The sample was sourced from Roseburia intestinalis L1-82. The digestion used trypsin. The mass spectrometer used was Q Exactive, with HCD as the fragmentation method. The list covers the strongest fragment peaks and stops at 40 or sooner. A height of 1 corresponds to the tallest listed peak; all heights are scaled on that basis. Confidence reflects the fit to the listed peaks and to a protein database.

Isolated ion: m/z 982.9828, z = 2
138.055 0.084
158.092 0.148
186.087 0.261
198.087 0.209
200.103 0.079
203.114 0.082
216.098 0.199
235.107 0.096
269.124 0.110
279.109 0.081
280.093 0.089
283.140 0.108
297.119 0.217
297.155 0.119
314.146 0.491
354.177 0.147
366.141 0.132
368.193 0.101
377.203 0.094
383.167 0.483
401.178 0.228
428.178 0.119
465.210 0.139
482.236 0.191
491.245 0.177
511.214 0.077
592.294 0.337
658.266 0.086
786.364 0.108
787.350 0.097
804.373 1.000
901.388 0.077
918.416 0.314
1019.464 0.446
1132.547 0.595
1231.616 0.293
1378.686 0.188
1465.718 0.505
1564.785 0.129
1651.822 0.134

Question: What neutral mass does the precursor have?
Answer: 1963.951 Da; that is (m/z − 1.00728) times 2.

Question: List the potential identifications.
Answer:
#1 NAQSVSFVLTNPDTNTEK: 99%

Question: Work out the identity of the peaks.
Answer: a2 = 158.092; b2 = 186.087; internal QS-18 = 198.087; internal AQ = 200.103; internal QS = 216.098; internal SF = 235.107; b3-17 = 297.119; b3 = 314.146; y3 = 377.203; b4-18 = 383.167; b4 = 401.178; internal TNPD = 428.178; b5-18 = 482.236; y4 = 491.245; y5 = 592.294; internal PDTNTE = 658.266; y7-18 = 786.364; y7-17 = 787.350; y7 = 804.373; y8-17 = 901.388; y8 = 918.416; y9 = 1019.464; y10 = 1132.547; y11 = 1231.616; y12 = 1378.686; y13 = 1465.718; y14 = 1564.785; y15 = 1651.822

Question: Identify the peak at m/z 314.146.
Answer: The identity of the m/z 314.146 peak is b3: the first 3 residues (NAQ), charge 1+.

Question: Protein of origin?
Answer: Fibronectin type III domain protein (ROSINTL182_07683, C7GCP5), residues 819 to 836 (not unique: other genes encoding it, 1).

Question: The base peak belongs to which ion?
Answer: For m/z 804.373, the assignment is y7: the last 7 residues (PDTNTEK), charge 1+.